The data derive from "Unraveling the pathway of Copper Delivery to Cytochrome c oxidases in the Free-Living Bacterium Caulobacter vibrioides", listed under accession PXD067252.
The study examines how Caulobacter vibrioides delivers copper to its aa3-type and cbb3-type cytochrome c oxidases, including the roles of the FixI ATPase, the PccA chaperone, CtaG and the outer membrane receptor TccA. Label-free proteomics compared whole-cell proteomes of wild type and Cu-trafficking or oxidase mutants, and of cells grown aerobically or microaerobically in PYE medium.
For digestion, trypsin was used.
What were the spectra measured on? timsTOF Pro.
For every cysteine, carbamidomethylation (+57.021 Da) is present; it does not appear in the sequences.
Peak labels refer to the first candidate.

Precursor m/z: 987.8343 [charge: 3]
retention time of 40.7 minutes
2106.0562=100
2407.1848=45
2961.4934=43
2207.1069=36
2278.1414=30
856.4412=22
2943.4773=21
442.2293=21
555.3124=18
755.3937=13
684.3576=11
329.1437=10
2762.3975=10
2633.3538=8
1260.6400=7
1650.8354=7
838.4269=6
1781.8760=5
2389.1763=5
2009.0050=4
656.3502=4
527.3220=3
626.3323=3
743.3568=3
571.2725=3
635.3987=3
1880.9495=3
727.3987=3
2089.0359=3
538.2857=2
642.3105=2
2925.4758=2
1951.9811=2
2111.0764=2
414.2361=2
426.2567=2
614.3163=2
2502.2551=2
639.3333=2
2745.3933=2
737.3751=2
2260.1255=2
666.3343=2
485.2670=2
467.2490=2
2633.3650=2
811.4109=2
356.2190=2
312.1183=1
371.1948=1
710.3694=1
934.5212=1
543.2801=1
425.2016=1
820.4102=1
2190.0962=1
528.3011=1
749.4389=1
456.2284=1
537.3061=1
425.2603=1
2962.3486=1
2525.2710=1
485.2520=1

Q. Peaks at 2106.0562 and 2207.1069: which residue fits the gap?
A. Between the peaks lies a gap of 101.0507, matching threonine (T), for which the residue mass is 101.0477.

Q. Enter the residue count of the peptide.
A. A total of 27 residues.

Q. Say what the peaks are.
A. y3 +IHR = 425.26, y5 +PL = 635.40, y6 +N = 749.44, y14 = 1650.84, y15 +M = 1781.88, y16 +V = 1880.95, y17 +A = 1951.98, y18 +G = 2009.01, y19 +P = 2106.06, y20 +T = 2207.11, y21 +A = 2278.14, y22 +E = 2407.18, y23++ +I = 1260.64, y24 +L = 2633.35, y25 +E = 2762.40, b3 +AQE = 329.14, b4 +L = 442.23, b5 +I = 555.31, b6 +E = 684.36, b7 +A = 755.39, b8 +T = 856.44, y19-NH3 = 2089.04, y21-H2O = 2260.13, y22-H2O = 2389.18, y23-H2O = 2502.26, b3-NH3 = 312.12, b4-NH3 = 425.20, b5-H2O = 537.31, b5-NH3 = 538.29, b8-H2O = 838.43, a4 = 414.24, a5 = 527.32, a7 = 727.40, p = 2961.49, int ELI = 356.22, int QEL = 371.19, int VMPQ = 456.23

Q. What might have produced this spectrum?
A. AQELIEATPGAVMPQQFENSANPLIHR - very strong, 98%

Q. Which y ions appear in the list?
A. y3, y5, y6, y14, y15, y16, y17, y18, y19, y20, y21, y22, y23, y24 and y25.